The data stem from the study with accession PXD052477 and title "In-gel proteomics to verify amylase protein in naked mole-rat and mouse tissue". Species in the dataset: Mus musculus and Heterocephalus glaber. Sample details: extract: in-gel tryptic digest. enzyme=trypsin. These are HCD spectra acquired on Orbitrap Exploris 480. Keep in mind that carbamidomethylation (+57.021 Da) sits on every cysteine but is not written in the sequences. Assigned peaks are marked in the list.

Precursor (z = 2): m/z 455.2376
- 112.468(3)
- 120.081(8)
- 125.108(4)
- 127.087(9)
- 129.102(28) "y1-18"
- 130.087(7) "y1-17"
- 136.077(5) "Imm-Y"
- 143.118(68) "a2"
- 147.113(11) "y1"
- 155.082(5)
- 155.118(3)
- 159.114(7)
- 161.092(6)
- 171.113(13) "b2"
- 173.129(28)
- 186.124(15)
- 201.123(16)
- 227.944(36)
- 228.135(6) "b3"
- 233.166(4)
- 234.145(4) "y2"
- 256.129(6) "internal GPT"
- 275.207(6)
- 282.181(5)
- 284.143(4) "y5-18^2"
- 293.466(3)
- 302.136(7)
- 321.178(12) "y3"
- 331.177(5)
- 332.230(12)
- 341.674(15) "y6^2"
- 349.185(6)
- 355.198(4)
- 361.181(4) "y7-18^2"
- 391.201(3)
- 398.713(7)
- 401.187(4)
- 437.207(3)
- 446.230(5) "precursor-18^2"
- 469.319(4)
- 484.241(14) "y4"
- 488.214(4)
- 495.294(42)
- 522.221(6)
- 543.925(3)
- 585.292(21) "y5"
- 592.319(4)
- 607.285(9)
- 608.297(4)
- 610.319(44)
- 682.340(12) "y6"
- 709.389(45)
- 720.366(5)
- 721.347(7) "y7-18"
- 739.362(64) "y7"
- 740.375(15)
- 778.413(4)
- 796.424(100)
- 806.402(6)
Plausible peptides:
1) GIGPTYSSK (almost certain, 99%)
Elemental formula: C40H64N10O14
Monoisotopic mass: 908.4603 Da
Precursor error: +0.3 ppm
Bonds covered: 7 of 8
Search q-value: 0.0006
Measured neutral mass: 908.461 Da
Apparently also in the isolation window: LSVDYGKK, charge 2, m/z 455.26; its peaks: b2 201.123, y2 275.207, y3 332.230, y4 495.294, y5 610.319, y6 709.389, y7 796.424